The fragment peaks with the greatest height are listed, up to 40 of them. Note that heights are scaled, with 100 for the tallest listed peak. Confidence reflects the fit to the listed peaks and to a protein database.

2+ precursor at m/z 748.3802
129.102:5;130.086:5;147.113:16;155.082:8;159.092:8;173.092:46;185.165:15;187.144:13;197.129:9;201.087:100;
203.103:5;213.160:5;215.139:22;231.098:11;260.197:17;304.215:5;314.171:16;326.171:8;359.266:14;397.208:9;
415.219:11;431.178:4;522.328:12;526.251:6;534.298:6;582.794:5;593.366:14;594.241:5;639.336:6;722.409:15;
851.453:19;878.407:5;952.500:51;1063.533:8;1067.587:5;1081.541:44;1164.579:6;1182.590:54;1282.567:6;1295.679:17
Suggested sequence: AELTETEEAYVLK - very strong
Modified residues: none
Monoisotopic mass: 1494.7454 Da
Intensity explained: 91%
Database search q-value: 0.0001
Source protein: 16.6 kDa small heat shock protein, molecular chaperon (hsp17, P72977)
Residues: 43-55
Measured neutral mass: 1494.746 Da
Order not fixed by the main ion series: A1-E2
Fragment ions: 129.102 (y1-H2O) | 130.086 (y1-NH3) | 147.113 (y1) | 173.092 (a2) | 185.165 (internal-VL-CO) | 187.144 (internal-LT-CO) | 197.129 (internal-LT-H2O) | 201.087 (b2) | 203.103 (internal-TE-CO) | 213.160 (internal-VL) | 215.139 (internal-LT) | 231.098 (internal-TE) | 260.197 (y2) | 314.171 (b3) | 359.266 (y3) | 397.208 (b4-H2O) | 415.219 (b4) | 431.178 (internal-TEEA) | 522.328 (y4) | 526.251 (b5-H2O) | 582.794 (y10-H2O^2+) | 593.366 (y5) | 639.336 (y11-H2O^2+) | 722.409 (y6) | 851.453 (y7) | 952.500 (y8) | 1063.533 (y9-H2O) | 1081.541 (y9) | 1164.579 (y10-H2O) | 1182.590 (y10) | 1295.679 (y11)

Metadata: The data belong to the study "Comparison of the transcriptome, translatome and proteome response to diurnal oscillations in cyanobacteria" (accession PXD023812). The sample material stems from Synechocystis sp. PCC 6803 substr. GT-I. The proteins underwent trypsin digestion. Instrument: Q Exactive HF, HCD.